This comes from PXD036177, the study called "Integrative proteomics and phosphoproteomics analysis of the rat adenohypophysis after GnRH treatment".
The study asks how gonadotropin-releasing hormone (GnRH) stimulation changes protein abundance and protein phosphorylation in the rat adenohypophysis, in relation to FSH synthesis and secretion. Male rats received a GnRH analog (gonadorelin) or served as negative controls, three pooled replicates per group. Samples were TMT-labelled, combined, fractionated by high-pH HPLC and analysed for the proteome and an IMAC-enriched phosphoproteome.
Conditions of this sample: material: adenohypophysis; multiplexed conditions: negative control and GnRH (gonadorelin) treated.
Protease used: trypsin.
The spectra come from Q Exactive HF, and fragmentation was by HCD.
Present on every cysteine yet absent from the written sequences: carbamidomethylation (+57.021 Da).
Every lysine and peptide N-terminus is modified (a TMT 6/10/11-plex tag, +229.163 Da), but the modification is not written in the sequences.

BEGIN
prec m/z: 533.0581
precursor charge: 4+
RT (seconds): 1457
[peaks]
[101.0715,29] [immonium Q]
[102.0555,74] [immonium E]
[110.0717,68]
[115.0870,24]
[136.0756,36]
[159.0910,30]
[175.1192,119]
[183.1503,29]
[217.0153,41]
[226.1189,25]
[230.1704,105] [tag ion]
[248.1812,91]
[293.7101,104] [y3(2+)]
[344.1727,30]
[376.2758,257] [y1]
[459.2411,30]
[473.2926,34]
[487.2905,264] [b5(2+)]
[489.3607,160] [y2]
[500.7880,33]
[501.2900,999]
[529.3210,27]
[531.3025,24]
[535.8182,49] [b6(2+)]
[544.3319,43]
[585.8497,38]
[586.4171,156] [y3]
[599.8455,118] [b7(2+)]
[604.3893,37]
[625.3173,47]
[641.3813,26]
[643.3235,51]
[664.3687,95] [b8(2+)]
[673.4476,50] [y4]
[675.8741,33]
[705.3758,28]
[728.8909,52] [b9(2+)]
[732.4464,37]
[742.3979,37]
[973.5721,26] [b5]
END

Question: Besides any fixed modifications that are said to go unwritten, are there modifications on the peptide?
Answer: No, there is none to report.

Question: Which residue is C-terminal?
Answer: Lysine, i.e. K.

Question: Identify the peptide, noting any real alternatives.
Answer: KAEGEPQEESPLK
How sure: firm

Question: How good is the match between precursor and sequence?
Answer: By calculation the m/z is 533.0569, which means an error of +2.3 ppm.

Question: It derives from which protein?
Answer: Mitochondrial fission regulator (Q7TP73), residues 309 to 321; the same sequence is also encoded elsewhere (other genes: 1).